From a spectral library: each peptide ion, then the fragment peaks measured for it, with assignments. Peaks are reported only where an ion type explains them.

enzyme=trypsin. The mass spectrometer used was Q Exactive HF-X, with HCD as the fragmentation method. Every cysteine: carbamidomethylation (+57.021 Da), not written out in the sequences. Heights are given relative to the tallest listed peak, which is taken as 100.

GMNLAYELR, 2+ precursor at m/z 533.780
mz[104.055] = 5 (imm M)
mz[136.077] = 4 (imm Y)
mz[161.077] = 34 (a2)
mz[175.121] = 17 (y1)
mz[189.072] = 27 (b2)
mz[200.142] = 25 (int NL-CO)
mz[228.137] = 12 (int NL)
mz[246.093] = 4 (int MN)
mz[271.180] = 4 (y2-NH3)
mz[288.207] = 28 (y2)
mz[299.176] = 5 (int NLA)
mz[303.116] = 35 (b3)
mz[388.207] = 7 (a4)
mz[416.201] = 5 (b4)
mz[417.252] = 12 (y3)
mz[580.317] = 62 (y4)
mz[651.355] = 100 (y5)
mz[764.440] = 30 (y6)
mz[861.458] = 11 (y7-NH3)
mz[878.485] = 38 (y7)
Match confidence: almost certain

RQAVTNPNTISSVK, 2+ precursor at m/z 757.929
mz[129.104] = 59 (y1-H2O)
mz[130.088] = 18 (y1-NH3)
mz[147.115] = 51 (y1)
mz[200.106] = 13 (int QA)
mz[246.185] = 25 (y2)
mz[299.176] = 18 (int QAV)
mz[333.218] = 21 (y3)
mz[420.251] = 47 (y4)
mz[482.757] = 25 (b9-H2O 2+)
mz[491.763] = 51 (b9 2+)
mz[539.300] = 34 (b5-NH3)
mz[591.823] = 13 (b11 2+)
mz[670.371] = 45 (b6)
mz[748.924] = 66 (p-H2O 2+)
mz[749.420] = 100 (b7-H2O)
mz[845.489] = 16 (y8)
mz[881.469] = 12 (b8)
mz[982.519] = 24 (b9)
mz[1095.602] = 26 (b10)
mz[1182.631] = 14 (b11)
mz[1269.674] = 17 (b12)
mz[1368.740] = 23 (b13)
Match confidence: almost certain

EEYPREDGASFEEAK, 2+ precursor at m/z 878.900
mz[102.057] = 13 (a1)
mz[120.083] = 25 (imm F)
mz[129.104] = 54 (y1-H2O)
mz[130.088] = 26 (y1-NH3)
mz[136.078] = 18 (imm Y)
mz[147.115] = 57 (y1)
mz[200.142] = 14 (y2-H2O)
mz[218.153] = 100 (y2)
mz[259.096] = 34 (b2)
mz[329.186] = 29 (y3-H2O)
mz[347.198] = 30 (y3)
mz[476.242] = 16 (y4)
mz[668.321] = 13 (y12 2+)
mz[710.349] = 12 (y6)
mz[749.854] = 51 (y13 2+)
mz[814.381] = 15 (y14 2+)
mz[838.404] = 28 (y8)
mz[869.894] = 75 (p-H2O 2+)
mz[919.391] = 33 (b7)
mz[1047.459] = 15 (b9)
mz[1134.490] = 17 (b10)
mz[1281.553] = 16 (b11)
mz[1410.595] = 25 (b12)
mz[1539.643] = 33 (b13)
mz[1610.679] = 17 (b14)
Match confidence: almost certain

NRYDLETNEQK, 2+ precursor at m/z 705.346
mz[101.073] = 13 (imm Q)
mz[102.057] = 11 (imm E)
mz[129.104] = 44 (y1-H2O)
mz[130.088] = 19 (y1-NH3)
mz[147.115] = 43 (y1)
mz[244.097] = 7 (int NE)
mz[254.128] = 14 (b2-NH3)
mz[257.164] = 28 (y2-H2O)
mz[258.148] = 44 (y2-NH3)
mz[271.154] = 9 (b2)
mz[275.175] = 34 (y2)
mz[386.207] = 14 (y3-H2O)
mz[387.192] = 10 (y3-NH3)
mz[518.266] = 10 (y4)
mz[549.250] = 41 (b4)
mz[568.261] = 12 (b9 2+)
mz[619.313] = 19 (y5)
mz[662.337] = 20 (b5)
mz[696.342] = 27 (p-H2O 2+)
mz[696.834] = 100 (p-NH3 2+)
mz[791.378] = 57 (b6)
mz[861.433] = 18 (y7)
mz[874.414] = 9 (b7-H2O)
mz[892.425] = 27 (b7)
mz[1006.475] = 29 (b8)
mz[1135.514] = 70 (b9)
mz[1139.526] = 16 (y9)
mz[1263.583] = 27 (b10)
Match confidence: almost certain